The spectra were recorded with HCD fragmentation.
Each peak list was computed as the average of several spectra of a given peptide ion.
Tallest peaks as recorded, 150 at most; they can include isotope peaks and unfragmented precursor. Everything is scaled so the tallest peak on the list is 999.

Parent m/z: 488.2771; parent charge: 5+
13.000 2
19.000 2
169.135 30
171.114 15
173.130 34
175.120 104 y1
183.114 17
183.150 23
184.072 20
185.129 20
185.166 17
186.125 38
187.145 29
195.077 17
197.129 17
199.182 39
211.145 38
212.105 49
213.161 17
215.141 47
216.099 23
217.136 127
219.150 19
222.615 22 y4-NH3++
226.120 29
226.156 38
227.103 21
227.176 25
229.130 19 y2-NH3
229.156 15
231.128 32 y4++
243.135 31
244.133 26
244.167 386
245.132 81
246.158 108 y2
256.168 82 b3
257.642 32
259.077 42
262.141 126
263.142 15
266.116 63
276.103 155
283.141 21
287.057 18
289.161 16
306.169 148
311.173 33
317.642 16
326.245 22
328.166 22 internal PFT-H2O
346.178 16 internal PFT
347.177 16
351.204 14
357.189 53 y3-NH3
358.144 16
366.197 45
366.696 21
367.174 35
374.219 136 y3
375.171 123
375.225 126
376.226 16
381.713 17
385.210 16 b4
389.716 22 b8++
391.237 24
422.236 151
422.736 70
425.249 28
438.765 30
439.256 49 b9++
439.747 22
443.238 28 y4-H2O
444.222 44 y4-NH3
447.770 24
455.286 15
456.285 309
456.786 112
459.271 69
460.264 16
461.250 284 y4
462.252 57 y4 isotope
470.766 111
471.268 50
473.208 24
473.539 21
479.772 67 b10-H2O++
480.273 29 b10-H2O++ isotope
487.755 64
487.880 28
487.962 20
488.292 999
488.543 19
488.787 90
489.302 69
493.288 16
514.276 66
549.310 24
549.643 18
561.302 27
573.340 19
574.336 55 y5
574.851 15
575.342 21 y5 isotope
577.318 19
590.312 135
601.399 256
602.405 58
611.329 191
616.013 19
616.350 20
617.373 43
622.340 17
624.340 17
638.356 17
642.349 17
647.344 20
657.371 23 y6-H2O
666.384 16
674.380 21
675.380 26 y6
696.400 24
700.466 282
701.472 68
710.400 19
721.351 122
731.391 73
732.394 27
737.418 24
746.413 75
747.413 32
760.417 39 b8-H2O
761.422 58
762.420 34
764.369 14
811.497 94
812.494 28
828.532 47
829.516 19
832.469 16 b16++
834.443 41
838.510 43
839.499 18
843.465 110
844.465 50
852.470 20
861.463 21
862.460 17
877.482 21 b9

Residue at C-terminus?
That is arginine (R).

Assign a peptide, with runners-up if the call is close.
- AALEAGKHVVVDKPFTVTLSQAR (near certain)

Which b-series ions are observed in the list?
b3, b4, b8, b9 and b16.

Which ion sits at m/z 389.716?
m/z 389.716 represents b8++, namely the first 8 residues (AALEAGKH), charge 2+.

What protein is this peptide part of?
Uncharacterized oxidoreductase YdgJ (ydgJ, P77376), residues 83 to 105.